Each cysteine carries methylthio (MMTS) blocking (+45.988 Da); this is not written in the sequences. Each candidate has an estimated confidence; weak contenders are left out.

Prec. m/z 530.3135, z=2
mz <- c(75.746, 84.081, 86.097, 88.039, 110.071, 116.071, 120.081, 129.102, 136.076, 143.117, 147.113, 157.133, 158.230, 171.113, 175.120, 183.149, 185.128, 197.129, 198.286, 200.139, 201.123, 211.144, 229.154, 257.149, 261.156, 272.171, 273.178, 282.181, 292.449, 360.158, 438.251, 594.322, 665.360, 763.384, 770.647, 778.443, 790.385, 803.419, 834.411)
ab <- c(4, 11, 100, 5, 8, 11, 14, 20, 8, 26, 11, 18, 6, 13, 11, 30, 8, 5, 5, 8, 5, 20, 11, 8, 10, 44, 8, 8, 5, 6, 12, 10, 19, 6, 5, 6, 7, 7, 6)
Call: LAPLAYGINK
Assignment confidence: high
Mods: none | Theoretical neutral mass: 1058.6124 Da | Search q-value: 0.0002 | From protein: Probable elongation factor 1-delta (LOC103512639, A0A3Q0IZY7) | Location: 395-404 | Taxon: Diaphorina citri | Precursor neutral mass: 1058.612 Da | Order not fixed by the main ion series: L1-A2, Y6-I8
Fragment annotation: [(84.08, "imm(K-NH3)"), (86.10, "imm(L/I)"), (129.10, "y1-H2O"), (136.08, "imm(Y)"), (147.11, "y1"), (157.13, "a2"), (185.13, "b2"), (261.16, "y2"), (282.18, "b3"), (438.25, "y8++"), (594.32, "y5"), (665.36, "y6"), (778.44, "y7")]

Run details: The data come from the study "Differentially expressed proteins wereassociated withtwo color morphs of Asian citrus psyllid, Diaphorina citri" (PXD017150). The sample is from Diaphorina citri. The protein sample was treated with trypsin for digestion. The instrument was Q Exactive.